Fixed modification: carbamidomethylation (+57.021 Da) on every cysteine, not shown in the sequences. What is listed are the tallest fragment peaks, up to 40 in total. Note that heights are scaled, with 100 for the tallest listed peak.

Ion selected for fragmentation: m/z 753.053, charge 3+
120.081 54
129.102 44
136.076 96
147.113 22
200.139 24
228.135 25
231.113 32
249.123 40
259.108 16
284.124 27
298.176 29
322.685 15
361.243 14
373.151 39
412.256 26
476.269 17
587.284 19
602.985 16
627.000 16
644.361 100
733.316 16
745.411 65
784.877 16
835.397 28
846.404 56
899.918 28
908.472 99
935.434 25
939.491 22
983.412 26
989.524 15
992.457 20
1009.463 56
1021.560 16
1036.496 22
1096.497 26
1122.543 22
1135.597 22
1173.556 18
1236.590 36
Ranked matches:
* KLSEDCLYLNIYTPADLTK	confident
Chemical formula: C101H161N23O33S; Intensity explained: 59%; Neutral mass: 2256.137 Da; Order not shown by the fragments: K1-C6, P14-A15, L17-T18
Fragment matches:
120.081 54 ?
129.102 44 y1-18
136.076 96 Imm-Y
147.113 22 y1
200.139 24 int(LN-28)
228.135 25 int(LN)
231.113 32 ?
249.123 40 ?
259.108 16 ?
284.124 27 int(PAD)
298.176 29 ?
322.685 15 y6^2
361.243 14 y3
373.151 39 ?
412.256 26 ?
476.269 17 y4
587.284 19 ?
602.985 16 ?
627.000 16 ?
644.361 100 y6
733.316 16 b6
745.411 65 y7
784.877 16 ?
835.397 28 ?
846.404 56 b7
899.918 28 ?
908.472 99 y8
935.434 25 ?
939.491 22 ?
983.412 26 ?
989.524 15 ?
992.457 20 ?
1009.463 56 b8
1021.560 16 y9
1036.496 22 ?
1096.497 26 ?
1122.543 22 b9
1135.597 22 y10
1173.556 18 ?
1236.590 36 b10

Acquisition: In terms of species, the sample is from Homo sapiens. Fragmentation was carried out by HCD.